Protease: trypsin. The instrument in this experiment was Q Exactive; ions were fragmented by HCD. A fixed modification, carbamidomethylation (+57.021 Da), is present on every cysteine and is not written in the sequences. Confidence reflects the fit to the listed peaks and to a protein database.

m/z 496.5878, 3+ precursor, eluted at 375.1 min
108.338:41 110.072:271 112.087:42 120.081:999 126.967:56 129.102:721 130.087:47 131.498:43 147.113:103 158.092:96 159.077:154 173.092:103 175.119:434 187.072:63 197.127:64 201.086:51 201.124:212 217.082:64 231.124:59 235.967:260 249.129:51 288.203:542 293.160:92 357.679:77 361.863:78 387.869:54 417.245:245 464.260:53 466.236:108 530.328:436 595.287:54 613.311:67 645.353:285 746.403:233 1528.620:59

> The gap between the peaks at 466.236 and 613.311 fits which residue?
Between the peaks lies a gap of 147.075, matching phenylalanine (F), for which the residue mass is 147.068.

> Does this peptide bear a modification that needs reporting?
None to report.

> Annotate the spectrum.
110.072: imm(H); 112.087: imm(R-NH3); 120.081: imm(F); 158.092: y1-NH3; 173.092: internal EA-CO; 175.119: y1; 201.086: internal EA; 217.082: internal TD; 288.203: y2; 417.245: y3; 466.236: b4; 530.328: y4; 613.311: b5; 645.353: y5; 746.403: y6

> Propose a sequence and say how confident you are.
KHEAFETDLEIR
Est. probability: 99%

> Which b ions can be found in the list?
b4 and b5.

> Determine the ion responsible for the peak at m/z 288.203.
mz=288.203; ion=y2; description=the last 2 residues (IR), charge 1+

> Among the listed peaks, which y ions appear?
y1, y2, y3, y4, y5 and y6.